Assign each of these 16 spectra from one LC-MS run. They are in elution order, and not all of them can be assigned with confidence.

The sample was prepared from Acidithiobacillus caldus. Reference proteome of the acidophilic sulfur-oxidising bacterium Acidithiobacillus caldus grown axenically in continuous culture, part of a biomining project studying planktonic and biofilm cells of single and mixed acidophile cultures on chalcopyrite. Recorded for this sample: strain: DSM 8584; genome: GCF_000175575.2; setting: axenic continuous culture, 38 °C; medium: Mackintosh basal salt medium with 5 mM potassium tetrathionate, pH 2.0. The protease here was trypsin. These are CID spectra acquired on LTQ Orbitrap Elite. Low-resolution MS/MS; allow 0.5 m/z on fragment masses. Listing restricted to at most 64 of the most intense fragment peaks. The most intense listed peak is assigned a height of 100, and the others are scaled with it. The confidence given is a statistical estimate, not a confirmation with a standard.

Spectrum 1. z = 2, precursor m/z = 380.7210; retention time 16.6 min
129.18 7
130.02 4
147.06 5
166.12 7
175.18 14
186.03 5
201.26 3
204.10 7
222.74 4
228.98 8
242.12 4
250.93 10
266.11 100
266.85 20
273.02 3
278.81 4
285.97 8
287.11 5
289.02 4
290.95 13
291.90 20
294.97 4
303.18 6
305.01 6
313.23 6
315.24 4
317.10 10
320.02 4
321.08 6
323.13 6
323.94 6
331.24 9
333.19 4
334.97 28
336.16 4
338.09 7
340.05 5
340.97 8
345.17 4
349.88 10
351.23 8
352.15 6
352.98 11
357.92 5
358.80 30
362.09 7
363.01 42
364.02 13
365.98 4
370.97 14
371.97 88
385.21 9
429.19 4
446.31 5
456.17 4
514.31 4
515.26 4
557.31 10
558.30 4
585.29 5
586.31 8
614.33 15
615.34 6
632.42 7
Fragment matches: none
Possible peptides: unidentified
Neutral mass: 759.427 Da

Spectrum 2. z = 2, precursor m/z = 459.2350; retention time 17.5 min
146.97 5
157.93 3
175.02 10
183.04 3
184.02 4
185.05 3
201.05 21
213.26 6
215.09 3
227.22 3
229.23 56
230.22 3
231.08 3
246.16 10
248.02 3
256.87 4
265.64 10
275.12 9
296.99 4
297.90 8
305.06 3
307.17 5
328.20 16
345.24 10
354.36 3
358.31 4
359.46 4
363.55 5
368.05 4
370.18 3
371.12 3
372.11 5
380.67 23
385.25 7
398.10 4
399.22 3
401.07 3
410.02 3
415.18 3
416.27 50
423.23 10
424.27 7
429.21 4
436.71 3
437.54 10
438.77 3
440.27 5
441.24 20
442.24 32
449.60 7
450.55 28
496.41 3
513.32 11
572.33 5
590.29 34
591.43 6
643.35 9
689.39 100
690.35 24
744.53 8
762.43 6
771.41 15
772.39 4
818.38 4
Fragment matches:
- y2 +KQ, 275.12
- y5 +EGE, 590.29
- y6 +V, 689.39
- y6^2, 345.24
- y7 +E, 818.38
- b2 +VE, 229.23
- b3 +V, 328.20
- b6 +EGE, 643.35
- b7 +K, 771.41
- y5-H2O, 572.33
- a2, 201.05
- a4, 429.21
- parent-H2O^2, 450.55
- y5 13C, 591.43
- y6 13C, 690.35
- b7 13C, 772.39
Possible peptides: {"VEVEGEKQ": "85%"}
Calculated monoisotopic mass: 916.4502 Da | Mass error: +5.7 ppm | Protein: Lipid/polyisoprenoid-binding YceI-like domain-containing protein (BAE27_12150, A0A1E7YTI2) | Residues: 203-210 | Neutral mass: 916.455 Da

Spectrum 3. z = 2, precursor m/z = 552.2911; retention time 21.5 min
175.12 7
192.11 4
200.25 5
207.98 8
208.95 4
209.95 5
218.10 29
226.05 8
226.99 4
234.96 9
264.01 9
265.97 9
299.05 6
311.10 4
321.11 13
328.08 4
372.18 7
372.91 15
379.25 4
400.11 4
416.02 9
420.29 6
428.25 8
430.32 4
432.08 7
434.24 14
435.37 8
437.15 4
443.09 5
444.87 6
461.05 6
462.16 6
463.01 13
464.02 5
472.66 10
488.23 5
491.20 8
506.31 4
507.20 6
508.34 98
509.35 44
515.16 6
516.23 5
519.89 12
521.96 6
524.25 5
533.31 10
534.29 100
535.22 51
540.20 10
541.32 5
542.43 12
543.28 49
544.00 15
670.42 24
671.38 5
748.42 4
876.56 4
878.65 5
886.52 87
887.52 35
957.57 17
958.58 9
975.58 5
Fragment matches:
- y2 +AK, 218.10
- y4 +TD, 434.24
- y8, 876.56
- b4, 428.25
- b5 +I, 541.32
- b6 +E, 670.42
- b8 +TD, 886.52
- b9 +A, 957.57
- b5-NH3, 524.25
- parent-H2O^2, 543.28
- b6 13C, 671.38
- b8 13C, 887.52
- b9 13C, 958.58
Possible peptides: {"ARAEIETDAK": "85%"}
Calculated monoisotopic mass: 1102.5619 Da | Mass error: +5.2 ppm | Protein: DNA gyrase subunit A (gyrA, A0A1E7YNE4) | Residues: 244-253 | Neutral mass: 1102.568 Da

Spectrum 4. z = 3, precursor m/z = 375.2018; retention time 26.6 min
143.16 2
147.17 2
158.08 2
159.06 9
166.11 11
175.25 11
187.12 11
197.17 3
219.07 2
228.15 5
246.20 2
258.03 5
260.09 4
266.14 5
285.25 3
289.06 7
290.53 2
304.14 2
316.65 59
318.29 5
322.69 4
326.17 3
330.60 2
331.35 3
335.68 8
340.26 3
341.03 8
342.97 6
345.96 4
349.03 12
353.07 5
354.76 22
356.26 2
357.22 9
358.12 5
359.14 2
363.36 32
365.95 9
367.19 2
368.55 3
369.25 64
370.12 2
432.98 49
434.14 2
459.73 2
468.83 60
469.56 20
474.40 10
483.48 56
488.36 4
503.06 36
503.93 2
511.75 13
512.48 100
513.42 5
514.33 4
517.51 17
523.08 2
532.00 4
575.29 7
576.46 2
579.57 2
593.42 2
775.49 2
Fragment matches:
- y1 +R, 175.25
- y2 +R, 331.35
- y2^2, 166.11
- y4 +AD, 517.51
- y7^2 +LAY, 432.98
- y8^2 +T, 483.48
- y9^2 +G, 511.75
- b2 +TG, 159.06
- b3 +T, 260.09
- b4^2 +L, 187.12
- y8-H2O^2, 474.40
- y9-H2O^2, 503.06
- parent-H2O^3, 369.25
Possible peptides: {"TGTLAYADRR": "90%"}
Calculated monoisotopic mass: 1122.5782 Da | Mass error: +4.8 ppm | Neutral mass: 1122.584 Da

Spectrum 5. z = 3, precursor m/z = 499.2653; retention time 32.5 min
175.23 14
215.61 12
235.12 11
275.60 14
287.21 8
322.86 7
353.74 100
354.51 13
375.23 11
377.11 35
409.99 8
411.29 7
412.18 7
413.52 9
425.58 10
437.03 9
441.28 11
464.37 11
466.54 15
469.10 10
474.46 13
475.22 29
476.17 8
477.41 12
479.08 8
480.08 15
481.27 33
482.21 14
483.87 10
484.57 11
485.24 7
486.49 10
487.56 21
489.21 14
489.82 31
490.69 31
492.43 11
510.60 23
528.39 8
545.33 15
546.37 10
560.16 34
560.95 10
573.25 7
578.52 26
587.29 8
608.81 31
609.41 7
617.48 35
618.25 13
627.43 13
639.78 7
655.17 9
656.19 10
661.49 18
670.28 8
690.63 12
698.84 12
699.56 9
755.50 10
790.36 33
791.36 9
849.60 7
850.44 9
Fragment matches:
- y1 +R, 175.23
- y5^2, 353.74
- y6^2 +D, 411.29
- y7^2 +Q, 475.22
- y10^2 +AGR, 617.48
- y11^2 +Y, 698.84
- b7, 790.36
- b11^2, 661.49
- a2, 235.12
- b7 13C, 791.36
Possible peptides: {"VYAGRQDFEVRR": "95%"}
Calculated monoisotopic mass: 1494.7692 Da | Mass error: +3.3 ppm | Neutral mass: 1494.774 Da

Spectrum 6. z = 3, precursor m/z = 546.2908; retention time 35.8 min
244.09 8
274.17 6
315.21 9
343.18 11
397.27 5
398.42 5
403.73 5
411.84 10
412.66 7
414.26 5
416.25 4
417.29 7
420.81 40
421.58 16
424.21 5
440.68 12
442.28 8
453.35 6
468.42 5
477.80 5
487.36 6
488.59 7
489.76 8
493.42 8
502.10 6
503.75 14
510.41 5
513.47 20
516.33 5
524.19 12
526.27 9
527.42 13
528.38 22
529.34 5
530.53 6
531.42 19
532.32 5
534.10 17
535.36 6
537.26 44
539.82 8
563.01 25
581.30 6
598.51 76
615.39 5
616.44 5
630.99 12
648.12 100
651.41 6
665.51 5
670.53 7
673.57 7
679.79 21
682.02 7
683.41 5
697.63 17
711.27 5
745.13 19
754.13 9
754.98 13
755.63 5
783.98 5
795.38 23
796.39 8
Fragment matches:
- y9^2, 513.47
- y10^2 +V, 563.01
- y11^2 +A, 598.51
- y12^2 +V, 648.12
- y13^2 +V, 697.63
- y14^2 +D, 754.98
- y14^3, 503.75
- b3 +AGD, 244.09
- b4 +V, 343.18
- b5 +V, 442.28
- b8 +AVA, 683.41
- b5-H2O, 424.21
- a4, 315.21
Possible peptides: {"AGDVVAVAESARQHAR": "90%"}
Calculated monoisotopic mass: 1635.8441 Da | Mass error: +3.9 ppm | Protein: Small ribosomal subunit protein uS4 (rpsD, A0A1E7YQU9) | Residues: 141-156 | Neutral mass: 1635.851 Da

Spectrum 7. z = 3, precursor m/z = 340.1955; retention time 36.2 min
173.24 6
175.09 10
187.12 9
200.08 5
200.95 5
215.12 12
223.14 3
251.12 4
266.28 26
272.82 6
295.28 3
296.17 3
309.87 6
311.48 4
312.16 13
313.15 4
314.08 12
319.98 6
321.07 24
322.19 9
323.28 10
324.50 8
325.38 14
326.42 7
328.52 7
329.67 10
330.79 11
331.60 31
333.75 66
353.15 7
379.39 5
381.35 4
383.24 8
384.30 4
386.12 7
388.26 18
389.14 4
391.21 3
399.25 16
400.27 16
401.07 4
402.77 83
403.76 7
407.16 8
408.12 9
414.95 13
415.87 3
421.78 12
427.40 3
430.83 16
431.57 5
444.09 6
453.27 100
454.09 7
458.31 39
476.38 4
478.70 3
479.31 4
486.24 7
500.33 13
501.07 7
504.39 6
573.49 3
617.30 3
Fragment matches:
- y6^2, 402.77
- y7^2 +T, 453.27
- b2 +IT, 215.12
- b3 +V, 314.08
- a2, 187.12
Possible peptides: {"ITVTWRDK": "65%"}
Neutral mass: 1017.565 Da

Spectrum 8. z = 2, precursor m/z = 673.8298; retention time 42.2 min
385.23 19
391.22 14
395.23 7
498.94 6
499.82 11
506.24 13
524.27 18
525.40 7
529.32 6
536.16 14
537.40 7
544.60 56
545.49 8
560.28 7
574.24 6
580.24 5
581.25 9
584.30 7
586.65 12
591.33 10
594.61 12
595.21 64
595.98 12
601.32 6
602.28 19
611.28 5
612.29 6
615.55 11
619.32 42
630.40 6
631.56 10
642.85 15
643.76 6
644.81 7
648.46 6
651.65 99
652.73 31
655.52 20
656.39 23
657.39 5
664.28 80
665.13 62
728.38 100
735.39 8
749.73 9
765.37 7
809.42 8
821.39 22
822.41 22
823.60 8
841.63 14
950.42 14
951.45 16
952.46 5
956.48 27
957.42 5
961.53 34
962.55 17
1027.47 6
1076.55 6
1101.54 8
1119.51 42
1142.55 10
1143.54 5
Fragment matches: none
Possible peptides: unknown
Neutral mass: 1345.645 Da

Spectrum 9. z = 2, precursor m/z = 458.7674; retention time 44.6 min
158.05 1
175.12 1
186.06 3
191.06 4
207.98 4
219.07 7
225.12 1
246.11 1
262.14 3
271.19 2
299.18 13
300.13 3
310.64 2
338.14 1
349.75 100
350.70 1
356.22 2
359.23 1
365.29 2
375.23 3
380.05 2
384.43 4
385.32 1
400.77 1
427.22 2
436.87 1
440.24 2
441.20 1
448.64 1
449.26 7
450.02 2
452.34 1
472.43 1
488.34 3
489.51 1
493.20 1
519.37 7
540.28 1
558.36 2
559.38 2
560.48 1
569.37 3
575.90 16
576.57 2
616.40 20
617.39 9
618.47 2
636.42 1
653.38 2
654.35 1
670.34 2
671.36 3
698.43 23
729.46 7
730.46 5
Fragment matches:
- y6, 698.43
- y6^2, 349.75
- b2 +FA, 219.07
- b6, 671.36
- b3-NH3, 299.18
- a2, 191.06
Possible peptides: {"FAPELLAR": "95%"}
Calculated monoisotopic mass: 915.5178 Da | Mass error: +2.7 ppm | Protein: Alpha-glucan phosphorylase (BAE27_13410, A0A1E7YJX5) | Residues: 322-329 | Neutral mass: 915.520 Da

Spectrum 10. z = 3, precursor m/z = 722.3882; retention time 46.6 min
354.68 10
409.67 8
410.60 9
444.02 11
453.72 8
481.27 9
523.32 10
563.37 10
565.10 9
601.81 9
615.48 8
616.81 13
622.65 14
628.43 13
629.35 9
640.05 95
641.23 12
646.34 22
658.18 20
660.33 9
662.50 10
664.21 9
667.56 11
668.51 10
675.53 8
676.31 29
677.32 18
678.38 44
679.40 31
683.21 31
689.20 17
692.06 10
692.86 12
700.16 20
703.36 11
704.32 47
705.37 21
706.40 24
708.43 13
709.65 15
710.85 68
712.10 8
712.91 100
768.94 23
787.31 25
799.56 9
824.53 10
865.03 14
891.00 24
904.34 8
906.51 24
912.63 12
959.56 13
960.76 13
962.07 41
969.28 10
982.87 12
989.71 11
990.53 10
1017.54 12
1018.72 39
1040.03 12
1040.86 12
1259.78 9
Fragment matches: none
Possible peptides: no peptide assigned
Neutral mass: 2164.143 Da

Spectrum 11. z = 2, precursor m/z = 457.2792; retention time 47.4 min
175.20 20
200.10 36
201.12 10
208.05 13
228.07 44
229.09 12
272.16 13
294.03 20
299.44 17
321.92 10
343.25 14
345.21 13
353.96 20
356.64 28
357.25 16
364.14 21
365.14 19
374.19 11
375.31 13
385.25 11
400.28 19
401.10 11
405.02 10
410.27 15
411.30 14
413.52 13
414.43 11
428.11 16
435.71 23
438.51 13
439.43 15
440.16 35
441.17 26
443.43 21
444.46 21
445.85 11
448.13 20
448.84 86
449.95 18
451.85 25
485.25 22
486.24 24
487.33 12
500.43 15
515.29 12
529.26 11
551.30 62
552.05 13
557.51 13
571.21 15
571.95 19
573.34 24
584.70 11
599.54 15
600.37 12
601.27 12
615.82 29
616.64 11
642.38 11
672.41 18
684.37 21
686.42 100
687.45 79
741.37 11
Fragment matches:
- y1 +R, 175.20
- y2 +P, 272.16
- y3 +L, 385.25
- y4 +T, 486.24
- y5 +L, 599.54
- y6 +S, 686.42
- b2 +NI, 228.07
- b4 +SL, 428.11
- b5 +T, 529.26
- b6 +L, 642.38
- b4-H2O, 410.27
- a2, 200.10
Possible peptides: {"NISLTLPR": "95%"}
Calculated monoisotopic mass: 912.5393 Da | Mass error: +5.0 ppm | Protein: UvrABC system protein A (uvrA, A0A1E7YTT1) | Residues: 16-23 | Neutral mass: 912.544 Da

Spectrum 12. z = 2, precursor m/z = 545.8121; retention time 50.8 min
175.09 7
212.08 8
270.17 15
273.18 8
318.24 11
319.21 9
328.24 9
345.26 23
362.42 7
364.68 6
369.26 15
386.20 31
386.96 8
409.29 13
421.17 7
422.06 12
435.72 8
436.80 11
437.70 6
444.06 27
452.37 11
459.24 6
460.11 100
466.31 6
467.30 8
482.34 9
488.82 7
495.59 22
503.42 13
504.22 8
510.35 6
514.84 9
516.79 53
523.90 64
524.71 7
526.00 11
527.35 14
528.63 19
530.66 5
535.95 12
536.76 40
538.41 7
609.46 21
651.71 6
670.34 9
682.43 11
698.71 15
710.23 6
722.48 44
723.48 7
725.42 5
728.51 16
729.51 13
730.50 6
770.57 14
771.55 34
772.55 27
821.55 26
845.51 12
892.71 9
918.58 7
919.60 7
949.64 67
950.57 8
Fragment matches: none
Possible peptides: no reliable match
Neutral mass: 1089.610 Da

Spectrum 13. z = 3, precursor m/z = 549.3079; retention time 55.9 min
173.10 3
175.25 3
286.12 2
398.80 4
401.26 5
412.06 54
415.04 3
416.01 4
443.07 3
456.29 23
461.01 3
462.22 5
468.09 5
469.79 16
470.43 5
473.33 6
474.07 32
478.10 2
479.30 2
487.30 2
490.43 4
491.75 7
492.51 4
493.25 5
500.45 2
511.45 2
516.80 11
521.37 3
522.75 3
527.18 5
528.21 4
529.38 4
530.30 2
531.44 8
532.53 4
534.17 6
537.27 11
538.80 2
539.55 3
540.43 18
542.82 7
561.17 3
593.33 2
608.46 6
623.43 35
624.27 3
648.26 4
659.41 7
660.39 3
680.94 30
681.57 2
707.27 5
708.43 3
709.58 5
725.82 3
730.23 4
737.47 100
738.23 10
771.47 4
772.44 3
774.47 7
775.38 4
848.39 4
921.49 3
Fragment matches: none
Possible peptides: unidentified
Neutral mass: 1644.902 Da

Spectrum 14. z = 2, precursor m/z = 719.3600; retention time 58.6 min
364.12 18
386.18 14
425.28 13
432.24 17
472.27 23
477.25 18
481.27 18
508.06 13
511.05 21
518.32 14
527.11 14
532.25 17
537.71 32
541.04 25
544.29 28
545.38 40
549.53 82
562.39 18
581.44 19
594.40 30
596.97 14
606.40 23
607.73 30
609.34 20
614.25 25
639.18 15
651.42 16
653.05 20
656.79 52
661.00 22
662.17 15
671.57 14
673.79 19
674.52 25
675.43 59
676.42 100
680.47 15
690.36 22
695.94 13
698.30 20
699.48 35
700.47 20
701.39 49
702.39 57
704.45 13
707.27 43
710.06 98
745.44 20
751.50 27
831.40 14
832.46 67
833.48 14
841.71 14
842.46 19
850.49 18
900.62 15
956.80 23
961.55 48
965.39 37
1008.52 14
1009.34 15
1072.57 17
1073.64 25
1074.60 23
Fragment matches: none
Possible peptides: no peptide assigned
Neutral mass: 1436.705 Da

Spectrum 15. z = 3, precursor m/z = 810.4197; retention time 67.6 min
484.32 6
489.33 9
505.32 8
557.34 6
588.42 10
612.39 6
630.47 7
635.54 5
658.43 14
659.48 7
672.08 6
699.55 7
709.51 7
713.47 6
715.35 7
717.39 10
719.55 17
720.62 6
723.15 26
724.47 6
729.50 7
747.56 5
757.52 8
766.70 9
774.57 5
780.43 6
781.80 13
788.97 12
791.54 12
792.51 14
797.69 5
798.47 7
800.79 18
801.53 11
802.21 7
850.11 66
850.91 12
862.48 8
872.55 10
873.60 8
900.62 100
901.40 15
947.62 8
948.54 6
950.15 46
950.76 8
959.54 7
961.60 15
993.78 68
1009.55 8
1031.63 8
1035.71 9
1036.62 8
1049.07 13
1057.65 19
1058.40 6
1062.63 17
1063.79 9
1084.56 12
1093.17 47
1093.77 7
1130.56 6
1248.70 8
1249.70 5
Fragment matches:
- y15^2, 801.53
- y16^2 +P, 850.11
- y17^2 +T, 900.62
- y18^2 +V, 950.15
- y19^2 +S, 993.78
- y20^2 +Q, 1057.65
- y21^2 +A, 1093.17
- b6, 630.47
- y8-NH3, 791.54
- y15-H2O^2, 792.51
- b6-H2O, 612.39
Possible peptides: {"IMAQSVTPSALEFMDAHALAAVR": "90%"}
Calculated monoisotopic mass: 2428.2243 Da | Mass error: +5.3 ppm | Protein: Dimethylmenaquinone methyltransferase (BAE27_02565, A0A1E7YQ40) | Residues: 240-262 | Neutral mass: 2428.237 Da

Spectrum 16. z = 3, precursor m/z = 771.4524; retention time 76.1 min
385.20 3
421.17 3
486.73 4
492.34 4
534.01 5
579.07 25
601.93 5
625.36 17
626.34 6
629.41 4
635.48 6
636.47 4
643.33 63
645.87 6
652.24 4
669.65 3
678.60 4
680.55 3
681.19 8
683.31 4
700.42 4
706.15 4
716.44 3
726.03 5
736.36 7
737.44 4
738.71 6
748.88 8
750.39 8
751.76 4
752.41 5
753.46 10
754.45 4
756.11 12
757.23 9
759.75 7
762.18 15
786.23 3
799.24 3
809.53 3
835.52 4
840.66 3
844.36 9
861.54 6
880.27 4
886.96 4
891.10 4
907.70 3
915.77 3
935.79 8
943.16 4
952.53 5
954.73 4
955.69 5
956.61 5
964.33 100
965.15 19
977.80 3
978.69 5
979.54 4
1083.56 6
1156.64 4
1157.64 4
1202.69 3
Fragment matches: none
Possible peptides: no reliable match
Neutral mass: 2311.335 Da